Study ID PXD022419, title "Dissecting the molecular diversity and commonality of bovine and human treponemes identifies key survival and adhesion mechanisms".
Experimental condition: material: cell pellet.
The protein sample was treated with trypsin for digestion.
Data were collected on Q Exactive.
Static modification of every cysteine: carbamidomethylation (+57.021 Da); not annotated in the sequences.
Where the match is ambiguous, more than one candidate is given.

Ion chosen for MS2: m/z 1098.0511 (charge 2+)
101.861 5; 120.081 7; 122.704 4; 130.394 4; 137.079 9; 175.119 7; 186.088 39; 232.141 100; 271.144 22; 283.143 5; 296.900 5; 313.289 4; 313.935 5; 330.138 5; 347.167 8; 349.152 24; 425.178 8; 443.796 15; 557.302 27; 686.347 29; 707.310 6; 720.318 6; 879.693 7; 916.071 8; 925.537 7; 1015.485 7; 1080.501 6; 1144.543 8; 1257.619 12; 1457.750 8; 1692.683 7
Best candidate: ANYFLESILETLDEPLN[+0.9840]GR, probability 99%
Molecular formula: C98H151N23O34; Calculated mass: 2194.0794 Da; Share of listed intensity explained: 68%; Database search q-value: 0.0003; Neutral mass: 2194.088 Da; Residues the ladder does not order: A1-N2, F4-E6, S7-I8, E10-D13, P15-L16
Fragment assignments:
ion	m/z
immonium F	120.081
y1	175.119
b2	186.088
y2	232.141
y3-NH3	330.138
y3	347.167
b3	349.152
internal NYF	425.178
y5	557.302
y6	686.347
y10	1144.543
y11	1257.619
y13	1457.750